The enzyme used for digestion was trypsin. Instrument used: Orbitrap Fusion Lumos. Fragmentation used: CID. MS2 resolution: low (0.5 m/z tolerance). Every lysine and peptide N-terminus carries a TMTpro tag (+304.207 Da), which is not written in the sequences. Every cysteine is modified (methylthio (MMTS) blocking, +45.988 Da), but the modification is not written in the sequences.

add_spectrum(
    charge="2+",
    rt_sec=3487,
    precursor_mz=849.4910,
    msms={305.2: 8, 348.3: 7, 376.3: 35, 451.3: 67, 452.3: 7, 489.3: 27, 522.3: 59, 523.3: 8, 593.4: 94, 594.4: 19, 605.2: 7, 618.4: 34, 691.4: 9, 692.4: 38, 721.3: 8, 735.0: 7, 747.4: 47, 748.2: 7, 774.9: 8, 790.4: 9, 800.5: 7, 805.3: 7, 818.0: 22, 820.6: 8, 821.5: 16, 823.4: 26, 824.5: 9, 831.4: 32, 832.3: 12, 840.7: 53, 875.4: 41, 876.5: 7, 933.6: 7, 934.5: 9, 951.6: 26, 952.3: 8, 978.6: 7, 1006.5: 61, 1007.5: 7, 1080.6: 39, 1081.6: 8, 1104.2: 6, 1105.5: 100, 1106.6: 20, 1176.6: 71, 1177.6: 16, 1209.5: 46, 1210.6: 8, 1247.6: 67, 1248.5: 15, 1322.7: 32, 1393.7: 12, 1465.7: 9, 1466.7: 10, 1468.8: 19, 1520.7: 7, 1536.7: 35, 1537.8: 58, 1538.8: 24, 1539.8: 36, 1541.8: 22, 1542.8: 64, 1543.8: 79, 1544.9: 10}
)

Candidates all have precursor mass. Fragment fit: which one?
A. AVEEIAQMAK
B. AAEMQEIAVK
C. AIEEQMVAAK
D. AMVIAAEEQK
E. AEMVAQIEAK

C (AIEEQMVAAK).

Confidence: near certain
Peak labels: a1 at 348.3, b1 at 376.3, y1 at 451.3, y1 iso1 at 452.3, b2 at 489.3, y2 at 522.3, y2 iso1 at 523.3, y3 at 593.4, y3 iso1 at 594.4, y8^2 at 605.2, b3 at 618.4, y4 at 692.4, b4 at 747.4, b4 iso1 at 748.2, y5 at 823.4, y5 iso1 at 824.5, parent-18^2 at 840.7, b5 at 875.4, b5 iso1 at 876.5, y6-18 at 933.6, y6-17 at 934.5, y6 at 951.6, a6 at 978.6, b6 at 1006.5, b6 iso1 at 1007.5, y7 at 1080.6, y7 iso1 at 1081.6, b7 at 1105.5, b7 iso1 at 1106.6, b8 at 1176.6, b8 iso1 at 1177.6, y8 at 1209.5, y8 iso1 at 1210.6, b9 at 1247.6, b9 iso1 at 1248.5, y9 at 1322.7